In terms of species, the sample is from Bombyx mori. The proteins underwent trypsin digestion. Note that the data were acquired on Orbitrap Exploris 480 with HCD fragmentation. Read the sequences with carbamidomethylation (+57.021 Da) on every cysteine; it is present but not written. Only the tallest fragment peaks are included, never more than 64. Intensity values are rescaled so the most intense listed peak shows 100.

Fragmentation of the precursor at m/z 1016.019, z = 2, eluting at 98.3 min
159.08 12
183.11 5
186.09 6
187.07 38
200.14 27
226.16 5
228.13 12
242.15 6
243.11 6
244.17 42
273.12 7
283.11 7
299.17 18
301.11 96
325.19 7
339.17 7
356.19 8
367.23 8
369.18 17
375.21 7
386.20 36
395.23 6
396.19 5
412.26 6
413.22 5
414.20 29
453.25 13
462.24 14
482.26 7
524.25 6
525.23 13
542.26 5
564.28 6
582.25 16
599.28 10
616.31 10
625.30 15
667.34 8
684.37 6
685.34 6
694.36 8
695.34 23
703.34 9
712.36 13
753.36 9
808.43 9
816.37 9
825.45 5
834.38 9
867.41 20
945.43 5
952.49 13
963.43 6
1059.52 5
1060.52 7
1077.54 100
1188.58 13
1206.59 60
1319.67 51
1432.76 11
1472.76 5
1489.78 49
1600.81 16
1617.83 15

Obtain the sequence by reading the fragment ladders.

Since the precursor at m/z 1016.019 has charge 2+, its neutral mass is 2030.023 Da.

y ladder, read from the C-terminal end, beginning with water plus a proton (19.018):
y2 244.17: +225.15 = a gap (could be K + P, in either order)
y3 375.21: +131.04 = M
y4 462.24: +87.03 = S
y5 625.30: +163.06 = Y
y6 753.36: +128.06 = Q
y7 867.41: +114.05 = N
y9 1077.54: +210.13 = a gap (could be L/I + P, in either order)
y10 1206.59: +129.05 = E
y11 1319.67: +113.08 = L/I
y12 1432.76: +113.09 = L/I
y13 1489.78: +57.02 = G
y14 1617.83: +128.05 = Q
What is left from the last y ion to MH+: 413.20 = a gap of unknown composition

Stepping through the b ions from the N-terminus, beginning from a proton (1.007):
b? 187.07: +186.06 = a gap (could be W, or A + D, or E + G, in either order)
b? 301.11: +114.04 = N
b? 414.20: +113.09 = L/I
b? 542.26: +128.06 = Q
b? 599.28: +57.02 = G
b? 712.36: +113.08 = L/I
b? 825.45: +113.09 = L/I

What the steps support is [gap 186.06]NLQGLLE[gap 210.13]NQYSM[gap 225.15]; they leave the rest open. Each L may be isoleucine.

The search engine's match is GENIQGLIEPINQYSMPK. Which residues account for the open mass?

GE weighs 186.064, for the gap of 186.06.
PI weighs 210.137, for the gap of 210.13.
PK weighs 225.148, for the gap of 225.15.
Peptide mass: 2030.014 Da (calculated).

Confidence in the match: 99%
Fragment annotation:
a2: 159.08
internal QG: 186.09
b2: 187.07
internal NI-CO: 200.14
y2-H2O: 226.16
internal NI: 228.13
internal IQ: 242.15
internal NQ: 243.11
y2: 244.17
a3: 273.12
b3-H2O: 283.11
internal IQG: 299.17
b3: 301.11
internal PIN: 325.19
internal NIQ: 356.19
y3: 375.21
a4: 386.20
b4-H2O: 396.19
internal IQGL: 412.26
b4: 414.20
internal PINQ: 453.25
y4: 462.24
b5-NH3: 525.23
b5: 542.26
b6-NH3: 582.25
b6: 599.28
internal PINQY: 616.31
y5: 625.30
a7: 684.37
b7-H2O: 694.36
b7-NH3: 695.34
internal PINQYS: 703.34
b7: 712.36
y6: 753.36
b8-NH3: 808.43
b8: 825.45
y7: 867.41
y9-NH3: 1060.52
y9: 1077.54
y10-H2O: 1188.58
y10: 1206.59
y11: 1319.67
y12: 1432.76
y13: 1489.78
y14-NH3: 1600.81
y14: 1617.83